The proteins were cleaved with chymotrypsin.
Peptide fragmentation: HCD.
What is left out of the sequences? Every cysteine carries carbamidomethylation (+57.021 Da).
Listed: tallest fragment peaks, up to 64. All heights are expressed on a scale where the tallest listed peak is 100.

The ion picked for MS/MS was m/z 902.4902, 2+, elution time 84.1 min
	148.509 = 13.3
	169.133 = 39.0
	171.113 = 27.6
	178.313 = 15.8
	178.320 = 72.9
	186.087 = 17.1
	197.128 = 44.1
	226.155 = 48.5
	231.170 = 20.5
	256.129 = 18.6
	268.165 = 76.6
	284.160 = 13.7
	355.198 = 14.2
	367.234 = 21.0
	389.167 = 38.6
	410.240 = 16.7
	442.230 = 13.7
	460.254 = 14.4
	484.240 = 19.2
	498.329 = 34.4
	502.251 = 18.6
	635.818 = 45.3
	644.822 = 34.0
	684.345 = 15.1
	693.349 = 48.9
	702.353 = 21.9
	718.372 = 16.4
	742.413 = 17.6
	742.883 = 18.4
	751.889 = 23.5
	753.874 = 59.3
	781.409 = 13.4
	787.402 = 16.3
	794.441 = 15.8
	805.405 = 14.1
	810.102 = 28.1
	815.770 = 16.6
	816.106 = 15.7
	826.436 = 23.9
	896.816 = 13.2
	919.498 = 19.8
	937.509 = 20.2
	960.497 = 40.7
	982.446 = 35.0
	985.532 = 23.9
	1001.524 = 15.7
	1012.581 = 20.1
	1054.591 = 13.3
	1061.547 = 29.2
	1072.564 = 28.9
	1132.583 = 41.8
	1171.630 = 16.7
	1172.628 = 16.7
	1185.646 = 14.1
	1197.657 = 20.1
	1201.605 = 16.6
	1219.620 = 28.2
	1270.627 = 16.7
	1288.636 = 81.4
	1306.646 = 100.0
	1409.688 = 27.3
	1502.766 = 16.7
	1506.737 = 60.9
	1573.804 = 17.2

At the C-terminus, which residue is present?
The residue is leucine or isoleucine (L/I).

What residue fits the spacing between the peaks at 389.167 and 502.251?
Gap: 113.084 | Match: leucine or isoleucine (L/I) | Residue mass: 113.084

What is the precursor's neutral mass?
1802.966 Da, i.e. (m/z − 1.00728) × 2.

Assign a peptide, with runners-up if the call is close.
SSVDLSGSKVTASSPVAVL (prob. 0.99)

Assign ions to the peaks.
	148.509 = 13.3 [unassigned]
	169.133 = 39.0 [unassigned]
	171.113 = 27.6 [unassigned]
	178.313 = 15.8 [unassigned]
	178.320 = 72.9 [unassigned]
	186.087 = 17.1 [unassigned]
	197.128 = 44.1 [unassigned]
	226.155 = 48.5 [unassigned]
	231.170 = 20.5 [y2]
	256.129 = 18.6 [b3-H2O]
	268.165 = 76.6 [PVA internal]
	284.160 = 13.7 [SPV internal]
	355.198 = 14.2 [SPVA internal]
	367.234 = 21.0 [PVAV internal]
	389.167 = 38.6 [b4]
	410.240 = 16.7 [unassigned]
	442.230 = 13.7 [unassigned]
	460.254 = 14.4 [unassigned]
	484.240 = 19.2 [b5-H2O]
	498.329 = 34.4 [y5]
	502.251 = 18.6 [b5]
	635.818 = 45.3 [unassigned]
	644.822 = 34.0 [b14-H2O 2+]
	684.345 = 15.1 [unassigned]
	693.349 = 48.9 [b15-H2O 2+]
	702.353 = 21.9 [b15 2+]
	718.372 = 16.4 [unassigned]
	742.413 = 17.6 [unassigned]
	742.883 = 18.4 [b16-H2O 2+]
	751.889 = 23.5 [b16 2+]
	753.874 = 59.3 [unassigned]
	781.409 = 13.4 [unassigned]
	787.402 = 16.3 [b17 2+]
	794.441 = 15.8 [unassigned]
	805.405 = 14.1 [unassigned]
	810.102 = 28.1 [unassigned]
	815.770 = 16.6 [unassigned]
	816.106 = 15.7 [unassigned]
	826.436 = 23.9 [unassigned]
	896.816 = 13.2 [unassigned]
	919.498 = 19.8 [unassigned]
	937.509 = 20.2 [unassigned]
	960.497 = 40.7 [b10]
	982.446 = 35.0 [unassigned]
	985.532 = 23.9 [unassigned]
	1001.524 = 15.7 [unassigned]
	1012.581 = 20.1 [unassigned]
	1054.591 = 13.3 [unassigned]
	1061.547 = 29.2 [b11]
	1072.564 = 28.9 [unassigned]
	1132.583 = 41.8 [b12]
	1171.630 = 16.7 [unassigned]
	1172.628 = 16.7 [unassigned]
	1185.646 = 14.1 [unassigned]
	1197.657 = 20.1 [unassigned]
	1201.605 = 16.6 [b13-H2O]
	1219.620 = 28.2 [b13]
	1270.627 = 16.7 [unassigned]
	1288.636 = 81.4 [b14-H2O]
	1306.646 = 100.0 [b14]
	1409.688 = 27.3 [unassigned]
	1502.766 = 16.7 [b16]
	1506.737 = 60.9 [unassigned]
	1573.804 = 17.2 [b17]

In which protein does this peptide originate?
IgGFc-binding protein (FCGBP, Q9Y6R7), residues 205 to 223.